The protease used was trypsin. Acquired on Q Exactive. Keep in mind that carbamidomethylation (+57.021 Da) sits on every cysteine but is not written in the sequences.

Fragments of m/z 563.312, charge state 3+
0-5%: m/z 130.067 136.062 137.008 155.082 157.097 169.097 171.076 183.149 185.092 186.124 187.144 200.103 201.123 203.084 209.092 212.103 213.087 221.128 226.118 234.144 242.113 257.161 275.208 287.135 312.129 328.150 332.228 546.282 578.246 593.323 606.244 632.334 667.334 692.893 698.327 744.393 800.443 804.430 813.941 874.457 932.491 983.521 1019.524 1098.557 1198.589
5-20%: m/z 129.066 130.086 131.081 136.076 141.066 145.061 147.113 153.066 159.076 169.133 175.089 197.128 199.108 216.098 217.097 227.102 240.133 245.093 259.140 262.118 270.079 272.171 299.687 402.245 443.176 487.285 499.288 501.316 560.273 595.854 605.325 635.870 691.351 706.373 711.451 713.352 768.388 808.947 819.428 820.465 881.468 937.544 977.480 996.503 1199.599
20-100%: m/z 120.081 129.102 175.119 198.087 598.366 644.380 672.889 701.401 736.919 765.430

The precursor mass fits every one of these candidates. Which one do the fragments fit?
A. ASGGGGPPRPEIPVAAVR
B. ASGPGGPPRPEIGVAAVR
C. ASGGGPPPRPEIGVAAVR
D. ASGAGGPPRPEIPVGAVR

D, sequence ASGAGGPPRPEIPVGAVR. A count of matched b and y ions gives 6 for A, 7 for B, 7 for C and 18 for D.

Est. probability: 99%
Peak annotations: y14^2+ (701.401); y16^2+ (765.430); VG-28 internal (129.102); y12^2+ (644.380); b3-18 (198.087); y13^2+ (672.889); y6 (598.366); y15^2+ (736.919); y1 (175.119); a2 (131.081); b2 (159.076); y4 (402.245); b3 (216.098); y17^2+ (808.947); y9 (937.544); PE internal (227.102); y6^2+ (299.687); b2-18 (141.066); PE-28 internal (199.108); a4 (259.140); SG internal (145.061); y12-17^2+ (635.870); y5 (501.316); PV-28 internal (169.133); y11^2+ (595.854); b11 (977.480); y7 (711.451); GA internal (129.066); PV internal (197.128); VG internal (157.097); y2-17 (257.161); b4 (287.135); GP internal (155.082); GGP internal (212.103); PE-18 internal (209.092); y14-17^2+ (692.893)